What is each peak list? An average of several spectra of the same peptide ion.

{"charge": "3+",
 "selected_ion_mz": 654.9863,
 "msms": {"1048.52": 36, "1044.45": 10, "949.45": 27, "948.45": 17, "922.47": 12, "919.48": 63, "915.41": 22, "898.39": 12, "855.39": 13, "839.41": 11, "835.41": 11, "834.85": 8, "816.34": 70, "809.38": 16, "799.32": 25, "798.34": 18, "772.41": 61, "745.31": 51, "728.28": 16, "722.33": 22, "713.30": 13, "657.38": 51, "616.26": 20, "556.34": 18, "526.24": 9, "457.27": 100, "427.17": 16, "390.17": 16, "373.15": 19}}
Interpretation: QFNPEEAVEFDTVPNVK (confident)
Modifications: none | Formula: C88H131N21O30 | Monoisotopic mass: 1961.9371 Da | Matched intensity: 79% | Bonds covered: 10 of 16
Explained peaks: {"y4": 457.27, "y5 +V": 556.34, "y6 +T": 657.38, "y7 +D": 772.41, "y8 +F": 919.48, "y9 +E": 1048.52, "b3 +QFN": 390.17, "b5 +PE": 616.26, "b6 +E": 745.31, "b7 +A": 816.34, "b8 +V": 915.41, "b9 +E": 1044.45, "b6-NH3": 728.28, "b7-H2O": 798.34, "b7-NH3": 799.32, "b8-NH3": 898.39, "int. PEEA": 427.17, "int. PEEAV": 526.24}

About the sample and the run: Organism(s): Zea mays. Fragmentation technique: CID.